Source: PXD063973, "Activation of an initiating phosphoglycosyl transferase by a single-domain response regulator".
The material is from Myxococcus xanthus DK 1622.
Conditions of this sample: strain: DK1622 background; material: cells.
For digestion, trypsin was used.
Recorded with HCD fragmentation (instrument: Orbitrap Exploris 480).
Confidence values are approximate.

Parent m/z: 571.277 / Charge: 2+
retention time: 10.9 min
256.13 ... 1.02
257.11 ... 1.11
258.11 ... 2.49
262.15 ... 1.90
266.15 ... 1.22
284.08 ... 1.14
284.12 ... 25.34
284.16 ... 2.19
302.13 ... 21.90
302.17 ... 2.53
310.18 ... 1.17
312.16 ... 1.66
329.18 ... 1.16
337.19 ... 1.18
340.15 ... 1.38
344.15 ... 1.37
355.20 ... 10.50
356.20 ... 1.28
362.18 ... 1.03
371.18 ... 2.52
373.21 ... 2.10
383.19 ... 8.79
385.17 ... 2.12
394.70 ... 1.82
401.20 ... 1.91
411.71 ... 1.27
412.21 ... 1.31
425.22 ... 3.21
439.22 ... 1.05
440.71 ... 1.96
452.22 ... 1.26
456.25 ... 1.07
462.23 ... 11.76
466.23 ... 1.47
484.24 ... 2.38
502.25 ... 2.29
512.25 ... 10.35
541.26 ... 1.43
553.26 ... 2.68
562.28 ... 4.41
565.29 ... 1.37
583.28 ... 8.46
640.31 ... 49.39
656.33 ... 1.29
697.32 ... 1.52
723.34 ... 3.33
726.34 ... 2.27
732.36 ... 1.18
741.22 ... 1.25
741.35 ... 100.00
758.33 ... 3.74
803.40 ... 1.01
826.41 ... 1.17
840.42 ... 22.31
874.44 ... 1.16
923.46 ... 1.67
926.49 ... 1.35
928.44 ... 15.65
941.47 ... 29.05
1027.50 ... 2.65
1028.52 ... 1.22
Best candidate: AETVTGASYSR [firm, 99%]
Chemical formula: C47H76N14O19
Theoretical neutral mass: 1140.5411 Da
Cleavages seen: 8 of 10
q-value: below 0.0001
Protein: Rhs element Vgr family protein (MXAN_4800, Q1D312)
Position in protein: 291-301
Taxon: Myxococcus xanthus
Observed mass: 1140.539 Da
Residues whose order the peaks leave open: A1-E2, S10-R11
Fragment annotation:
- y2, 262.15
- y3, 425.22
- y4, 512.25
- y5, 583.28
- y6, 640.31
- y7, 741.35
- y7^2+, 371.18
- y8, 840.42
- y9, 941.47
- b3, 302.13
- b4, 401.20
- b5, 502.25
- y7-18, 723.34
- y7-18^2+, 362.18
- y9-18, 923.46
- y9-18^2+, 462.23
- b3-18, 284.12
- b4-18, 383.19
- b5-18, 484.24
- b6-18, 541.26
- a4, 373.21
- precursor-18^2+, 562.28
- TVT-18 internal, 284.16
- TVT internal, 302.17
- VTGA internal, 329.18